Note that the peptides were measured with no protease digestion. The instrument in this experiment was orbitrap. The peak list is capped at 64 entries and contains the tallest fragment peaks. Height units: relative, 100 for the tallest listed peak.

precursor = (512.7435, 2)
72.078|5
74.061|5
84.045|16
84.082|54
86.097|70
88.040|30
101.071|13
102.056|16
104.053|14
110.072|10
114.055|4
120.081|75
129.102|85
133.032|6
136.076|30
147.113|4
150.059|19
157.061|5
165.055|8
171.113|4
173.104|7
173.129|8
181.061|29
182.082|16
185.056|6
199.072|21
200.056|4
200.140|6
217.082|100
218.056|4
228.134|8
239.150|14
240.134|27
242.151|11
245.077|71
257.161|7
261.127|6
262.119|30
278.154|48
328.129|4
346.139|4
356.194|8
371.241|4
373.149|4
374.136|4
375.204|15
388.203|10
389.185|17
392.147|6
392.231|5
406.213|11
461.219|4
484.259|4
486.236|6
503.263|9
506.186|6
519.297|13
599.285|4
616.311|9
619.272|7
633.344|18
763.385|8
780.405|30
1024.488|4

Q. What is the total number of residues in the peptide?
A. A total of 8 residues.

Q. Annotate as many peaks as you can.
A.
150.06  y1+ +M
278.15  y2+ +K
406.21  y3+ +Q
519.30  y4+ +L
633.34  y5+ +N
780.41  y6+ +F
245.08  b2+ +DE
392.15  b3+ +F
506.19  b4+ +N
619.27  b5+ +L
261.13  y2-NH3+
388.20  y3-H2O+
389.19  y3-NH3+
616.31  y5-NH3+
763.39  y6-NH3+
374.14  b3-H2O+
88.04  a1+
217.08  a2+
200.14  int(NL-CO)
228.13  int(NL)
242.15  int(LQ)
257.16  int(QK)
262.12  int(FN)
356.19  int(NLQ)
375.20  int(FNL)
503.26  int(FNLQ)
84.05  imm(E-H2O)
84.08  imm(K-NH3)
86.10  imm(L/I)
101.07  imm(Q)
102.06  imm(E)
104.05  imm(M)
120.08  imm(F)

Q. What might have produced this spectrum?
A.
#1 DEFNLQKM 99%

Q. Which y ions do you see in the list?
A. y1, y2, y3, y4, y5 and y6.